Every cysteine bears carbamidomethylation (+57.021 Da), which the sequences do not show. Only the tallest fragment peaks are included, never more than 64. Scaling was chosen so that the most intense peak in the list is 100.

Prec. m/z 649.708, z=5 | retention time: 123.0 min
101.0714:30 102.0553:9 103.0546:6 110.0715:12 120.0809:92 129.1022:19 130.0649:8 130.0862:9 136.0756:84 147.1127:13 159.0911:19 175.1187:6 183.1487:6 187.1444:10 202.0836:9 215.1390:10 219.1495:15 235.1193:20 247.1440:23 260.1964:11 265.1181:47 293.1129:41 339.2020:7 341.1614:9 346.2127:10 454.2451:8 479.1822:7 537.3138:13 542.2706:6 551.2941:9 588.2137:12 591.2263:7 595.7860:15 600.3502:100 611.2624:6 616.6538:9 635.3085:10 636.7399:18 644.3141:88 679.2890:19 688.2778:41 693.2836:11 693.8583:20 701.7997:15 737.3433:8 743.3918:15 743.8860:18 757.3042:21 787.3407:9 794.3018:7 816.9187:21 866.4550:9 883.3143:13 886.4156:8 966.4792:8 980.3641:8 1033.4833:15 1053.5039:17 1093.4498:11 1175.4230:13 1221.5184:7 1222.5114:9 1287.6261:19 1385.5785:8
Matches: {"YEADEWDHEPLQVFVVPHSHNDPGWLK": 0.99}
Chemical formula: C150H206N38O44
Monoisotopic mass: 3243.5050 Da
Bonds covered: 17 of 26
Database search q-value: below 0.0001
Protein match: Alpha-mannosidase 2 (Man2a1, P27046)
Location: 155-181
Protein's organism: Mus musculus
Measured neutral mass: 3243.504 Da
Fragment annotation: 101.07 (Q immonium); 102.06 (E immonium); 110.07 (H immonium); 120.08 (F immonium); 129.10 (y1-18); 130.09 (y1-17); 136.08 (Y immonium); 147.11 (y1); 159.09 (W immonium); 219.15 (int. VF-28); 235.12 (int. PH); 247.14 (int. VF); 260.20 (y2); 265.12 (a2); 293.11 (b2); 339.20 (int. PLQ); 341.16 (int. PGW); 346.21 (int. VFV); 454.25 (int. PGWL); 479.18 (b4); 588.21 (b9^2+); 595.79 (y10^2+); 600.35 (y5); 635.31 (y11-18^2+); 636.74 (b10^2+); 644.31 (y11^2+); 688.28 (int. PHSHND); 693.28 (b11^2+); 693.86 (y12^2+); 743.39 (y13^2+); 757.30 (b12^2+); 794.30 (b6); 816.92 (y14^2+); 866.46 (y15^2+); 966.48 (y8); 1033.48 (b26^3+); 1053.50 (y9); 1175.42 (b9); 1287.63 (y11); 1385.58 (b11)

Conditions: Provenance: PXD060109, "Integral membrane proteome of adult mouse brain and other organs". Sample source (organism): Mus musculus. Sample conditions: genotype: wild type; material: intestine; extract: integral membrane fraction (carbonate-extracted); time: adult. The protease used was trypsin.